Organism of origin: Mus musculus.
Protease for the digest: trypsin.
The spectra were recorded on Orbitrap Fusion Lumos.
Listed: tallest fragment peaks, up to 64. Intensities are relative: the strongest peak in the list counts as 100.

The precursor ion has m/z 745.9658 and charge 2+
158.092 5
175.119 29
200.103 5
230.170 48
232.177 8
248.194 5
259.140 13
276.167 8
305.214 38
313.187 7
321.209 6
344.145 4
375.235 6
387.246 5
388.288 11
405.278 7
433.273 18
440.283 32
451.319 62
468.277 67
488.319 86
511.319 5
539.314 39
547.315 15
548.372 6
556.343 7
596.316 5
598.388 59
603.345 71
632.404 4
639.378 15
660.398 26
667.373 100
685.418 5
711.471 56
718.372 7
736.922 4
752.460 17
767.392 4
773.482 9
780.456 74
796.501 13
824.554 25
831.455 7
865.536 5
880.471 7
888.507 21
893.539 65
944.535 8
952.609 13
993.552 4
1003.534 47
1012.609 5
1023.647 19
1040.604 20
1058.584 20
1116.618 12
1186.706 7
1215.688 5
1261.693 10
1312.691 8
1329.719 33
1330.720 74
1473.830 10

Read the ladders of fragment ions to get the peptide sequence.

Precursor at m/z 745.9658 and 2+, hence neutral mass 1489.917 Da.

Starting from water plus a proton (19.018), the y series reads from the C-terminus:
y1 451.319: +432.301 = K(+304.21)
y2 598.388: +147.069 = F
y3 711.471: +113.083 = L/I
y4 824.554: +113.083 = L/I
y5 952.609: +128.055 = Q
y6 1023.647: +71.038 = A
Last y ion to MH+: 467.28 = Y with the terminal +304.21

The b-ion series, read from the N-terminus, with a start of 1.007 (one proton):
b1 468.277: +467.270 = Y with the terminal +304.21
b2 539.314: +71.037 = A
b3 667.373: +128.059 = Q
b4 780.456: +113.083 = L/I
b5 893.539: +113.083 = L/I
b6 1040.604: +147.065 = F
Mass difference, last b ion to MH+ minus H2O: 432.31 = K(+304.21)

With a calculated mass of 1489.915 Da, [TMTpro]-YAQILFK[TMTpro] is the matched peptide. The ladders do not distinguish L from I.

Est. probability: 0.99
Peak annotations: 451.319 is y1 +K[TMTpro]; 598.388 is y2 +F; 711.471 is y3 +L; 824.554 is y4 +I; 952.609 is y5 +Q; 1023.647 is y6 +A; 468.277 is b1 +[TMTpro]-Y; 539.314 is b2 +A; 667.373 is b3 +Q; 780.456 is b4 +I; 893.539 is b5 +L; 1040.604 is b6 +F; 440.283 is a1; 511.319 is a2; 639.378 is a3; 752.460 is a4; 1012.609 is a6; 200.103 is int. AQ; 313.187 is int. AQI; 305.214 is tag ion